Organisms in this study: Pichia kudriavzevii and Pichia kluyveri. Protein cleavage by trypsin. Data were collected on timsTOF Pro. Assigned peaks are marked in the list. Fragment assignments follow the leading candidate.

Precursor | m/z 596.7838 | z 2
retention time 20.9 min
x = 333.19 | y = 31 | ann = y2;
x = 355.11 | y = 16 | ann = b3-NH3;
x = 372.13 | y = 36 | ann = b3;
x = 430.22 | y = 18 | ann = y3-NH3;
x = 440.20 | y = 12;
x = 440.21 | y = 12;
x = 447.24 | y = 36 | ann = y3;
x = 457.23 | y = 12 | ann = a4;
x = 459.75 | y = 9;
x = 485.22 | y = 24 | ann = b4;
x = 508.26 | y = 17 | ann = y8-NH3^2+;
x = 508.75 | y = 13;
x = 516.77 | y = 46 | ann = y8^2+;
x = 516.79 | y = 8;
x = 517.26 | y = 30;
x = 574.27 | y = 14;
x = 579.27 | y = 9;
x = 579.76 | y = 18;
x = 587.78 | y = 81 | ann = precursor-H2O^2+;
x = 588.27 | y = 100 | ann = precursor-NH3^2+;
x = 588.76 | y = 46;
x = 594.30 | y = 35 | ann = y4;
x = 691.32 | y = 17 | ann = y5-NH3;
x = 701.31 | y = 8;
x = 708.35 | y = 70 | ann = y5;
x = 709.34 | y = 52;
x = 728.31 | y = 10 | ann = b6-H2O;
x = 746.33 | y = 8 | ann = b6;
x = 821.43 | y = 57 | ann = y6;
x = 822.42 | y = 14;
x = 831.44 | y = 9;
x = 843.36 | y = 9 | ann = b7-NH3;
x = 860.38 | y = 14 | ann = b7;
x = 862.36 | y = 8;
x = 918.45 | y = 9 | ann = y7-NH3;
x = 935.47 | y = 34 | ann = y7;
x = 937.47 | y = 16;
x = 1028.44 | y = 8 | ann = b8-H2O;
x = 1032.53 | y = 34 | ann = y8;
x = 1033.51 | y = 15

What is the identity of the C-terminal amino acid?
Lysine [K].

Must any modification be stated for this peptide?
Yes. Modification(s): carbamidomethylation on C1.

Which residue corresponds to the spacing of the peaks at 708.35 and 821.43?
Here the gap is 113.08, a match for leucine or isoleucine (L/I) with its residue mass of 113.08.

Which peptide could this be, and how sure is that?
* C[Carbamidomethyl]PNLNFNWK: 0.99

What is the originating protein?
Flo11 domain-containing protein (JL09_g2590, A0A099P1U3, Pichia kudriavzevii), residues 51 to 59; the same sequence is also encoded elsewhere (other genes: 1).

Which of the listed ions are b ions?
b3, b4, b6 and b7.

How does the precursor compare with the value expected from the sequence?
Theoretical m/z 596.7820; mass error +3.0 ppm.

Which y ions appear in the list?
y2, y3, y4, y5, y6, y7 and y8.